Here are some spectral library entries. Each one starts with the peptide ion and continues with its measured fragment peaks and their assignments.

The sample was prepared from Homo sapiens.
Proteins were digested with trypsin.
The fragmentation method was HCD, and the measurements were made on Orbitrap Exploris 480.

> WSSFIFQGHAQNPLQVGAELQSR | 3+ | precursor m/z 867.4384
(120.081 280) = imm(F), (129.102 206), (130.065 248), (130.085 96), (136.076 199), (147.113 162), (159.092 642) = imm(W), (175.119 146) = y1, (183.149 126) = PL-CO internal, (211.144 92) = PL internal,
(228.135 104) = QV internal, (228.469 146), (230.114 500), (257.092 93), (274.119 132) = b2, (339.204 145) = PLQ internal, (343.139 161) = b3-H2O, (348.192 86) = SFI internal, (393.178 193), (485.266 114),
(502.297 104), (503.295 134) = y4, (508.223 112) = b4, (629.277 89), (631.342 205), (632.336 149) = y5, (703.373 142) = y6, (704.392 149), (730.414 171), (760.394 1000) = y7,
(772.403 86), (783.348 130), (801.447 148), (836.913 92), (859.464 628) = y8, (861.456 92), (874.500 286), (916.474 270), (956.522 198), (964.973 178),
(969.527 135), (970.503 184) = y9-NH3, (987.523 657) = y9, (990.508 140) = y18++, (1007.509 93), (1013.073 121), (1021.518 211), (1029.562 96), (1047.543 88), (1048.595 184),
(1100.591 136), (1105.134 122), (1121.561 101), (1164.603 124), (1186.665 179), (1197.659 354) = y11, (1199.646 187), (1217.577 133), (1311.703 117) = y12, (1386.635 96) = b12-NH3,
(1403.647 138) = b12, (1429.725 156), (1439.766 89) = y13, (1510.797 95) = y14
Estimated confidence: firm, 99%